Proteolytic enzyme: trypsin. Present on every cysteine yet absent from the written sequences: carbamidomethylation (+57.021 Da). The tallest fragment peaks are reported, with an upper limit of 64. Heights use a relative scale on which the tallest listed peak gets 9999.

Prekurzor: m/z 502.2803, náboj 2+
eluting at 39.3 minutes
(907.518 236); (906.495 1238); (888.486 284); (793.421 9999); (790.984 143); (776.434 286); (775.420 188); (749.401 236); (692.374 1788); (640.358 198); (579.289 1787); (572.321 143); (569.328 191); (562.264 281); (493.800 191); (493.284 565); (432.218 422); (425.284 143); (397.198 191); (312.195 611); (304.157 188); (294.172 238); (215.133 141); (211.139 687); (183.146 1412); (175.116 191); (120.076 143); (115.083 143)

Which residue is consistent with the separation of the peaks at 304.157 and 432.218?
A residue mass of 128.059, that of glutamine (Q), matches the observed gap of 128.061.

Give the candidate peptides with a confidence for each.
PITIFQER (90%)

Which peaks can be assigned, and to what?
175.12	y1
183.15	a2
211.14	b2
215.13	int IT
294.17	b3-H2O
304.16	y2
312.20	b3
397.20	y6++
425.28	b4
432.22	y3
493.28	precursor-H2O++
562.26	y4-NH3
572.32	b5
579.29	y4
692.37	y5
775.42	y6-H2O
793.42	y6
888.49	y7-H2O
906.50	y7

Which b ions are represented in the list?
b2, b3, b4 and b5.

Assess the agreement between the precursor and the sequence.
m/z (calc) = 502.2822; error = -3.8 ppm.

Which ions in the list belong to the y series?
y1, y2, y3, y4, y5, y6 and y7.

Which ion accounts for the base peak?
You are looking at y6 at m/z 793.421, which corresponds to the last 6 residues (TIFQER), charge 1+.